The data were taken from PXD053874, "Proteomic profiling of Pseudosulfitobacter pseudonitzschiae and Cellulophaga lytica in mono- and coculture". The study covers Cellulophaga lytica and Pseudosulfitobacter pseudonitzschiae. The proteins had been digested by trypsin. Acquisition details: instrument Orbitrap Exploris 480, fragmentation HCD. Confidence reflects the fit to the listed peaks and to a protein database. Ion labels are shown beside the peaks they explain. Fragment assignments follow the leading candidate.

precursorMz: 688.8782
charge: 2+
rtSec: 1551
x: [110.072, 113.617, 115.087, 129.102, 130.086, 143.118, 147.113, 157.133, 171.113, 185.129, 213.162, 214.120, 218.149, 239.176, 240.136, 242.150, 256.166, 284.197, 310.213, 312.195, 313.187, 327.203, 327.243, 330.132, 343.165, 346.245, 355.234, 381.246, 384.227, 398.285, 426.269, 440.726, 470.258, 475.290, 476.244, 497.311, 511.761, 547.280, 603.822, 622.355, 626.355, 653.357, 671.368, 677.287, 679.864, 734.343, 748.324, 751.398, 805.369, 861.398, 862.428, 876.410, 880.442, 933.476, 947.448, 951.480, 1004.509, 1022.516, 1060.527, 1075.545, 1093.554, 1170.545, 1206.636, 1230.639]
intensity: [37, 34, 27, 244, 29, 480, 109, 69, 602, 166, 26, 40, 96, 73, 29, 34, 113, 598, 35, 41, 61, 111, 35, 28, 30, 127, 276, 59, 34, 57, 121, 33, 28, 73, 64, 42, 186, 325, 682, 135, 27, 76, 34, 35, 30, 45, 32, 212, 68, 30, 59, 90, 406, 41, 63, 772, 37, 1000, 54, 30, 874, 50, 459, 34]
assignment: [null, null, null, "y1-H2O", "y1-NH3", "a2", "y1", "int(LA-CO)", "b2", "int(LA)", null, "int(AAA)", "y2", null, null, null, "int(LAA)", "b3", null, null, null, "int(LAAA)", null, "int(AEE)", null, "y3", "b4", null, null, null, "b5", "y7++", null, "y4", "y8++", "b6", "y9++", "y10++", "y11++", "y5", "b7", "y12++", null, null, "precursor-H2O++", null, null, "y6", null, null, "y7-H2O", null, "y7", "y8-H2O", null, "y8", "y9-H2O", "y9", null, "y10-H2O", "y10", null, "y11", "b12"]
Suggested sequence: AVLAAAEEFEKAK
Posterior probability: 0.99
Other possibilities: nothing close
Formula: C62H101N15O20
Precursor mass error: +5.2 ppm
Explained intensity: 89%
Backbone bonds with an ion: 12 of 12
Precursor neutral mass: 1375.742 Da
Order not fixed by the main ion series: none